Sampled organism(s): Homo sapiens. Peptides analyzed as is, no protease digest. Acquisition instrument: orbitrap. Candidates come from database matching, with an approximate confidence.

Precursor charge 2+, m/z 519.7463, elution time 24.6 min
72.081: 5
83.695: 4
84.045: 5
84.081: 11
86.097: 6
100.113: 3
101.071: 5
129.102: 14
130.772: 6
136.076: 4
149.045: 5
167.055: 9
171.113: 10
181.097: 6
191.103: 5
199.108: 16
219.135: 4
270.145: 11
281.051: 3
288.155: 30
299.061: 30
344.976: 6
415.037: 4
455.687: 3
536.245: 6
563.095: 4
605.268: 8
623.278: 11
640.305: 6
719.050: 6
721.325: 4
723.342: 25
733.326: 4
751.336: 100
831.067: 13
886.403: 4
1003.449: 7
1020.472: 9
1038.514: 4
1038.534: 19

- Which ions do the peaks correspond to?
  84.045 Q-NH3 immonium
101.071 Q immonium
136.076 Y immonium
171.113 internal PT-CO
181.097 internal PT-H2O
191.103 y2
199.108 internal PT
270.145 y3-H2O
288.155 y3
536.245 b4
605.268 b5-H2O
623.278 b5
723.342 a6
733.326 b6-H2O
751.336 b6

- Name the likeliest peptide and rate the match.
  {"TRDYSQPTA": "near certain, 99%"}

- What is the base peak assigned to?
  The signal at m/z 751.336 corresponds to b6, namely the first 6 residues (TRDYSQ), charge 1+.

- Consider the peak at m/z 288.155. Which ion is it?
  m/z 288.155: y3, the last 3 residues (PTA), charge 1+.